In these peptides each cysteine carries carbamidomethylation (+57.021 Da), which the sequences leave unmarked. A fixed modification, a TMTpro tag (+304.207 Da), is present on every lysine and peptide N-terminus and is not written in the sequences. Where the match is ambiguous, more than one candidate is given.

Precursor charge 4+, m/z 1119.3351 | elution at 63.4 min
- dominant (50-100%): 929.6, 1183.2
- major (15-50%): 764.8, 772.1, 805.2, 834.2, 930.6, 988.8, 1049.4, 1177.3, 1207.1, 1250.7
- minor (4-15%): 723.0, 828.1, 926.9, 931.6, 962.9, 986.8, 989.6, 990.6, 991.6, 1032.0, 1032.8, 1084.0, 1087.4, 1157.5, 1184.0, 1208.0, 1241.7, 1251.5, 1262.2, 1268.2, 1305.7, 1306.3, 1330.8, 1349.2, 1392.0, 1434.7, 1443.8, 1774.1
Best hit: KSATVKPGAVGAGEFVSPCESGDNTGEPSALEEQR, 90%
Chemical formula: C172[13C]21H312N46[15N]6O66S; Calculated mass: 4473.2904 Da; Mass error: +4.7 ppm; Bond coverage: 11 of 34; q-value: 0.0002; Source protein: TP53-binding protein 1 (TP53BP1, Q12888); Residues: 1685-1719; Measured neutral mass: 4473.311 Da; Residues whose order the peaks leave open: K1-K6, P7-V10, G11-E14, P18-E20, G22-D23, N24-E27, P28-L31, E32-R35
Interpreted peaks: b6²⁺ 764.8, b17³⁺ 834.2, b10²⁺ 926.9, y8 929.6, y8+i 930.6, b20³⁺ 962.9, y18²⁺ 988.8, b21³⁺ 991.6, y19²⁺ 1032.0, b14²⁺ 1084.0, b15²⁺ 1157.5, b16²⁺ 1207.1, b17-NH3²⁺ or b17-H2O²⁺ 1241.7, b17²⁺ 1250.7, b31³⁺ 1305.7, y12 1330.8, b20²⁺ 1443.8

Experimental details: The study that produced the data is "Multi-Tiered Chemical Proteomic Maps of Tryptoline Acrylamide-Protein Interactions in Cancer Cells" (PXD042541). The sample originates from Homo sapiens. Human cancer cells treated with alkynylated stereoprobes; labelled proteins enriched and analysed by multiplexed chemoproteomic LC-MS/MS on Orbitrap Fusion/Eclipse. The protease here was trypsin. The method of fragmentation was CID. MS2 resolution: low (0.5 m/z tolerance).